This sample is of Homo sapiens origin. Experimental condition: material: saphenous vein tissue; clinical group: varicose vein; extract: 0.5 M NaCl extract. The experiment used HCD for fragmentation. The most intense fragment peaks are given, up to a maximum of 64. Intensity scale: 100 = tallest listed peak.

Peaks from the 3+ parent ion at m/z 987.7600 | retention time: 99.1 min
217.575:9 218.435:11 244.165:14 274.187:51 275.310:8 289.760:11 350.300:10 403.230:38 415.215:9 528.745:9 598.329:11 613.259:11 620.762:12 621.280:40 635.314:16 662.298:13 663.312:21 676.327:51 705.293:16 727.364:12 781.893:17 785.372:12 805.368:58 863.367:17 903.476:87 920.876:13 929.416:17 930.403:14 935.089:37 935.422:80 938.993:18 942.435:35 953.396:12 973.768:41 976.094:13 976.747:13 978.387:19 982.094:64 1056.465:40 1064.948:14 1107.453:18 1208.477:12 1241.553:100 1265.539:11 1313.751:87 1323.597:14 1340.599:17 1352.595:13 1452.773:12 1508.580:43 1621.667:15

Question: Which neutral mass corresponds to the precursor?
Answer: A neutral mass of 2960.258 Da follows from (m/z − 1.00728) × 3.

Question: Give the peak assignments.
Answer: 1241.553: y11; 935.422: y25^3+ M+1; 982.094: parent-17^3+; 805.368: y7; 274.187: y2; 676.327: y6; 1508.580: b13; 1056.465: y9; 621.280: y11^2+; 403.230: y3; 935.089: y25^3+; 942.435: y8; 978.387: b8; 1107.453: b9; 1340.599: y12; 863.367: b7; 705.293: b5; 1621.667: b14; 1323.597: y12-17; 662.298: y12-17^2+; 727.364: y13^2+; 1208.477: b10; 953.396: b17^2+; 528.745: y9^2+

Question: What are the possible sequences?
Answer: [Carbamyl]-DDRFQSADETGQDLVNANHEASDEVR
Match confidence: 0.90